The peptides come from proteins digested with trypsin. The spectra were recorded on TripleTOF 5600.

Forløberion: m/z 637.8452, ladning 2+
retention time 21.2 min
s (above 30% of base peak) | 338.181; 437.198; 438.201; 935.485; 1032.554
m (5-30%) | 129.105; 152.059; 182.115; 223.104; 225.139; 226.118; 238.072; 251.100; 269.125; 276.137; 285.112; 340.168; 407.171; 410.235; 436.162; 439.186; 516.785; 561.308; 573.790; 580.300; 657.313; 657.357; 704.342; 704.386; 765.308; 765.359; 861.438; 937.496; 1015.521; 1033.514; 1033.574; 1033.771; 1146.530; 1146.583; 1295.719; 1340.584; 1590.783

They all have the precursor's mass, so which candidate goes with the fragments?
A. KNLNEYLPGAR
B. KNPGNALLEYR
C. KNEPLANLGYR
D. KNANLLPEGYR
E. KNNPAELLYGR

Option B: KNPGNALLEYR. How many b and y ions does each candidate match? 4 for A, 8 for B, 6 for C, 6 for D and 4 for E.

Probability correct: 99%
Peak annotations: 1032.554 is y(9), 935.485 is y(8), 338.181 is y(2), 269.125 is int. NPG, 580.300 is y(4), 573.790 is y(10)^2+, 937.496 is b(9), 225.139 is b(2)-H2O, 226.118 is b(2)-NH3, 516.785 is y(9)^2+, 861.438 is y(7)-NH3, 1015.521 is y(9)-NH3, 1146.583 is y(10), 1033.574 is y(9) isotope